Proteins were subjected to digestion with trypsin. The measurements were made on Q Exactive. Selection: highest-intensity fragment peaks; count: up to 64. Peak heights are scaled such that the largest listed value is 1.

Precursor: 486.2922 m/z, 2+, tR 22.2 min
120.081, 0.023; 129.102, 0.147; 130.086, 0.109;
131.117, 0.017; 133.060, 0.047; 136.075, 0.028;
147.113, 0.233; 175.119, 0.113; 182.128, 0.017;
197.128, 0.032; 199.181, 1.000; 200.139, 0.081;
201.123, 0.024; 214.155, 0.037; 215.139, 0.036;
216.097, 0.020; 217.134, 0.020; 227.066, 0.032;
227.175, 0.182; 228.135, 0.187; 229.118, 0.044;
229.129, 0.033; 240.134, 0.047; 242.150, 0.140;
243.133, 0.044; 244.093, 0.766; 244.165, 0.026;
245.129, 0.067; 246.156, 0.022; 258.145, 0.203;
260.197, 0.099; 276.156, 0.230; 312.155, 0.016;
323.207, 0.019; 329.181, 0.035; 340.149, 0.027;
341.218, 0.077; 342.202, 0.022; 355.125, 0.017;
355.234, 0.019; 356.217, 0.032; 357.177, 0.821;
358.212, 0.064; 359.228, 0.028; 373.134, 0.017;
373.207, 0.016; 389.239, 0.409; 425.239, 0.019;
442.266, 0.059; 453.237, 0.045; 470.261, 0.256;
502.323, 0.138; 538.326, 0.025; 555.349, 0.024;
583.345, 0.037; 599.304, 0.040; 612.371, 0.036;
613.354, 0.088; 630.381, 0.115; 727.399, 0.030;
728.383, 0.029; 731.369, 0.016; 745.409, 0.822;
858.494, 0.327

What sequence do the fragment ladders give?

With m/z 486.2922 and charge 2+, the precursor has a neutral mass of 970.570 Da.

y series | from C-terminus | start H2O + H+ (19.018):
y1 147.113: +128.095 = K
y2 276.156: +129.043 = E
y3 389.239: +113.083 = L/I
y4 502.323: +113.084 = L/I
y5 630.381: +128.058 = Q
y6 745.409: +115.028 = D
y7 858.494: +113.085 = L/I
Delta mass, final y ion to intact peptide (MH+): 113.08 = L/I

b-ion ladder, read starting at the N-terminus, from a single proton (1.007):
b2 227.175: +226.168 = maybe L/I + L/I
b3 342.202: +115.027 = D
b4 470.261: +128.059 = Q
b5 583.345: +113.084 = L/I
The last b ion falls 370.22 short of MH+ minus water, which corresponds to a gap, left open

The matched peptide reads IIDQIIEK and has a calculated mass of 970.570 Da. Telling L from I takes more than these masses.

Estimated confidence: 99%
Interpreted peaks: 199.18 [a2], 745.41 [y6], 357.18 [int. IDQ], 244.09 [int. DQ], 389.24 [y3], 858.49 [y7], 470.26 [b4], 147.11 [y1], 276.16 [y2], 258.15 [y2-18], 227.18 [b2], 129.10 [y1-18], 242.15 [int. QI], 502.32 [y4], 630.38 [y5], 130.09 [y1-17], 613.35 [y5-17], 442.27 [a4], 453.24 [b4-17], 243.13 [int. IE], 229.12 [int. ID], 583.35 [b5], 214.16 [int. QI-28], 215.14 [int. IE-28], 612.37 [y5-18], 356.22 [int. IIE], 727.40 [y6-18], 728.38 [y6-17], 555.35 [a5], 201.12 [int. ID-28], 342.20 [b3], 216.10 [int. DQ-28], 355.23 [int. QII], 373.21 [y6^2+]